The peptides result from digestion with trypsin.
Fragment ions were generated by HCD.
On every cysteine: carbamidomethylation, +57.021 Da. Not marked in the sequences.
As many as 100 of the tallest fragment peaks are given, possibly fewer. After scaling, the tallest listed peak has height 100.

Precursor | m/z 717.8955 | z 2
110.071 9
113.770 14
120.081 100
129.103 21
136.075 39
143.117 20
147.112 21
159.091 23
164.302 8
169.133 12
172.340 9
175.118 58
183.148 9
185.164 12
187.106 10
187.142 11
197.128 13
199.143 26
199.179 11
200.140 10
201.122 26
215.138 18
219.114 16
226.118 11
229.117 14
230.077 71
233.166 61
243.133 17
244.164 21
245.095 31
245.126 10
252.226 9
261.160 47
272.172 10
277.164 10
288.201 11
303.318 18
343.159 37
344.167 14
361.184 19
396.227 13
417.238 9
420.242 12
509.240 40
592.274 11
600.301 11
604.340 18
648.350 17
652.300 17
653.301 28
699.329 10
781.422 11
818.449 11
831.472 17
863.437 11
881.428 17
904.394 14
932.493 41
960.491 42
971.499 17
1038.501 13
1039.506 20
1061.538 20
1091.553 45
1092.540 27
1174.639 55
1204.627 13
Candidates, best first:
* FILENGILDSVSK: 0.99
Modified residues: none
Molecular formula: C65H107N15O21
Theoretical neutral mass: 1433.7766 Da
Precursor mass error: -0.1 ppm
Cleavages seen: 7 of 12
Precursor neutral mass: 1433.776 Da
Stretches of unproven order: F1-I2, G6-I7, L8-D9, S10-S12
Fragment ions: immonium F 120.081, a2 233.166, y11 1174.639, b2 261.160, y9 932.493, y1-H2O 129.103, y1 147.112, y10 1061.538, y6 648.350, y4 420.242, b5-NH3 600.301, y8 818.449